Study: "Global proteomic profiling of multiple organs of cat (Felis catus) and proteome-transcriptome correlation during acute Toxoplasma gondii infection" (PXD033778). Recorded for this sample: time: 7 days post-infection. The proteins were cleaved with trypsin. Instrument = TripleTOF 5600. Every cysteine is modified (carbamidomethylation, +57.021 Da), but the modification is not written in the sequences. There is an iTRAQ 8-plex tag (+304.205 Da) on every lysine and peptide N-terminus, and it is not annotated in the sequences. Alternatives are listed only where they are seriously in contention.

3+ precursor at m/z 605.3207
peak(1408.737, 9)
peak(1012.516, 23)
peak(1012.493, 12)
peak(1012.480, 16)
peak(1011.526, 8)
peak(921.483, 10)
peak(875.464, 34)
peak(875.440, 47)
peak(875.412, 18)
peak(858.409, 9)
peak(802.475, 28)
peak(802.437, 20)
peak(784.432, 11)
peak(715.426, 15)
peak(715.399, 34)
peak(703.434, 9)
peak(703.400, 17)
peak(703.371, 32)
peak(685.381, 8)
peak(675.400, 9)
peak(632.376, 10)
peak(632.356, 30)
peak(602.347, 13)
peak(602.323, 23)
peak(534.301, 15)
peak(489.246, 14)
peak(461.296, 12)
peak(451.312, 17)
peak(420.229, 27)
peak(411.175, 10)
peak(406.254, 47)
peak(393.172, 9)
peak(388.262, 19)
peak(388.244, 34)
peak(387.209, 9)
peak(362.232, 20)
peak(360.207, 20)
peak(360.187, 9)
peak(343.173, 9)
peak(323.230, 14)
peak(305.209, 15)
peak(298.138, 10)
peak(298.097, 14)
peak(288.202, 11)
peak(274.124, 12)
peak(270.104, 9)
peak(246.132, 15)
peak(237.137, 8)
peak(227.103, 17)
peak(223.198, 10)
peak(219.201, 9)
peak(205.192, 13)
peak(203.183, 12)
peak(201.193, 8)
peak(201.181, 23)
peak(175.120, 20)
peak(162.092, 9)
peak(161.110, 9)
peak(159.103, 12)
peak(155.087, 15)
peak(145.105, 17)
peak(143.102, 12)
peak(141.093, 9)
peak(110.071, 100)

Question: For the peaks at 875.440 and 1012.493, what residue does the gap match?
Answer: Gap: 137.053 | Match: histidine (H) | Residue mass: 137.059

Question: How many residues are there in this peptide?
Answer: It contains 13 residues.

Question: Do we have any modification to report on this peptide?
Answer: No, there is none to report.

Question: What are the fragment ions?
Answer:
175.120	y1
489.246	y4
602.323	y5
715.399	y6
875.440	y7
1012.493	y8
406.254	b1
632.356	b3
703.400	b4
802.475	b5
343.173	y3-NH3
858.409	y7-NH3
685.381	b4-H2O
675.400	a4
298.138	int. PEA
387.209	int. CLL
110.071	immonium H

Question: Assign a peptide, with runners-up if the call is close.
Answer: TPEAVHCLLEQGR (confidence 0.99)

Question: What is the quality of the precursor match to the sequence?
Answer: Calculated m/z: 605.3226; error: -3.1 ppm.

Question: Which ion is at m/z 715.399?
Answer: The signal at m/z 715.399 is annotated y6: the last 6 residues (LLEQGR), charge 1+.

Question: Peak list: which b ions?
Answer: b1, b3, b4 and b5.